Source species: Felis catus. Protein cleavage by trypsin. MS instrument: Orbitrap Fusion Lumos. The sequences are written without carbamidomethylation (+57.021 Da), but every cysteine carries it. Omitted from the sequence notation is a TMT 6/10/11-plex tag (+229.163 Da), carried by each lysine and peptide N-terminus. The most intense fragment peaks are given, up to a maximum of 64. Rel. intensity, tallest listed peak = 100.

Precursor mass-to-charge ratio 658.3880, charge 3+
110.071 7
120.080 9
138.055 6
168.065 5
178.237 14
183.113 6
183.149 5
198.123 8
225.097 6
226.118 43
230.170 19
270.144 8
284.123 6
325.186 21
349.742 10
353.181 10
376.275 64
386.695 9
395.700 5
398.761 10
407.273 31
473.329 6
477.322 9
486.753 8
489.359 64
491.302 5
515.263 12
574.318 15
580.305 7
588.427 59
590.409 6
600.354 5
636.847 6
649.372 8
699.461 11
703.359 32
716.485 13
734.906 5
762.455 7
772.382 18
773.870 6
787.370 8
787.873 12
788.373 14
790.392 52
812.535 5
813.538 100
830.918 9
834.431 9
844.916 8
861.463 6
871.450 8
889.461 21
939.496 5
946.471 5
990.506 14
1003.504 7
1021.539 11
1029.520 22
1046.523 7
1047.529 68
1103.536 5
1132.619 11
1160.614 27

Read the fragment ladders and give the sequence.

Precursor m/z 658.3880, charge 3+, neutral mass 1972.142 Da.

The y-ion series, read from the C-terminus, with a start of 19.018 (water plus a proton):
y1 376.275: +357.257 = K(+229.16)
y2 489.359: +113.084 = L/I
y3 588.427: +99.068 = V
y4 716.485: +128.058 = Q
y5 813.538: +97.053 = P
Mass difference, last y ion to MH+: 1159.61 = a gap that this step does not resolve

b ions, from the N-terminus, starting at a proton (1.007):
b(n) 574.318: +573.311 = a gap that this step does not resolve
b(n) 703.359: +129.041 = E
b(n) 790.392: +87.033 = S
b(n) 889.461: +99.069 = V
b(n) 990.506: +101.045 = T
b(n) 1047.529: +57.023 = G
b(n) 1160.614: +113.085 = L/I

These singly charged ions give only part of the sequence: [573.311]ESVTGLPQVLK. Leu and Ile weigh the same, so both are written L.

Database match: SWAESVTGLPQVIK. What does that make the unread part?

Gap 573.311 -> (tmt)-SWA (573.311)
Calculated mass 1972.140 Da; observed 1972.142 Da.

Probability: 0.99
Ion assignments:
y1	376.28
y2	489.36
y3	588.43
y4	716.49
y5	813.54
y5++	407.27
b3	574.32
b4	703.36
b5	790.39
b6	889.46
b7	990.51
b8	1047.53
b9	1160.61
y4-NH3	699.46
y5-NH3++	398.76
b5-H2O	772.38
b6-H2O	871.45
b8-H2O	1029.52
a6	861.46
a9	1132.62
internal PQ-CO	198.12
internal PQ	226.12
internal PQV	325.19
whole tag	230.17